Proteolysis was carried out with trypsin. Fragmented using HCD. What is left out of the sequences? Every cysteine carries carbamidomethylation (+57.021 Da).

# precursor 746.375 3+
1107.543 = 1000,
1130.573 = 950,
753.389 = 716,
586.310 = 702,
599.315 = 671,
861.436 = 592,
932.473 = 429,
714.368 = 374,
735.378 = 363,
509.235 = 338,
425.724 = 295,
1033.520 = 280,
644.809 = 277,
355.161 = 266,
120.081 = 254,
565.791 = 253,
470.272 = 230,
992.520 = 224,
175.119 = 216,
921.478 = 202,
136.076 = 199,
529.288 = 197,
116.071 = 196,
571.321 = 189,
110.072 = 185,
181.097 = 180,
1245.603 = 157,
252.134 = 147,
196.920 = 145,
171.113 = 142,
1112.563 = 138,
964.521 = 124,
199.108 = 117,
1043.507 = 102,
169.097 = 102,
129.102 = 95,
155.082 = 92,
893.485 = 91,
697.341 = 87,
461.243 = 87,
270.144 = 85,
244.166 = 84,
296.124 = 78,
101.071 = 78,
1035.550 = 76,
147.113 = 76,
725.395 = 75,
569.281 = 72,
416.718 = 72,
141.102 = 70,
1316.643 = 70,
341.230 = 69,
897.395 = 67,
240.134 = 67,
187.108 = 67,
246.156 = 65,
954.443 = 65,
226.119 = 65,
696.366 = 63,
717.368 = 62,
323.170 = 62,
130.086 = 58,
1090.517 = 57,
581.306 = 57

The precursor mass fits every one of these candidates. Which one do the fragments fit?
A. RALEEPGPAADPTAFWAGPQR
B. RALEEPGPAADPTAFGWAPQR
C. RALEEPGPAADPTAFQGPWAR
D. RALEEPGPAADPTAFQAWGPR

Chosen: C (RALEEPGPAADPTAFQGPWAR).

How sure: almost certain, 99%
Identified fragments: 175.119 [y1], 246.156 [y2], 529.288 [y4], 586.310 [y5], 714.368 [y6], 861.436 [y7], 932.473 [y8], 1033.520 [y9], 1130.573 [y10], 565.791 [y10++], 1245.603 [y11], 1316.643 [y12], 341.230 [b3], 470.272 [b4], 599.315 [b5], 696.366 [b6], 753.389 [b7], 425.724 [b8++], 921.478 [b9], 461.243 [b9++], 992.520 [b10], 1107.543 [b11], 569.281 [y5-NH3], 697.341 [y6-NH3], 1112.563 [y10-H2O], 581.306 [b5-H2O], 735.378 [b7-H2O], 416.718 [b8-H2O++], 1090.517 [b11-NH3], 644.809 [b13-NH3++], 571.321 [a5], 725.395 [a7], 893.485 [a9], 964.521 [a10], 141.102 [internal PA-CO], 155.082 [internal PG], 169.097 [internal PA], 171.113 [internal PT-CO], 181.097 [internal PT-H2O], 199.108 [internal PT], 226.119 [internal GPA], 240.134 [internal PAA], 252.134 [internal PGP], 270.144 [internal PTA], 323.170 [internal PGPA], 355.161 [internal PAAD], 509.235 [internal PGPAAD], 101.071 [immonium Q], 120.081 [immonium F]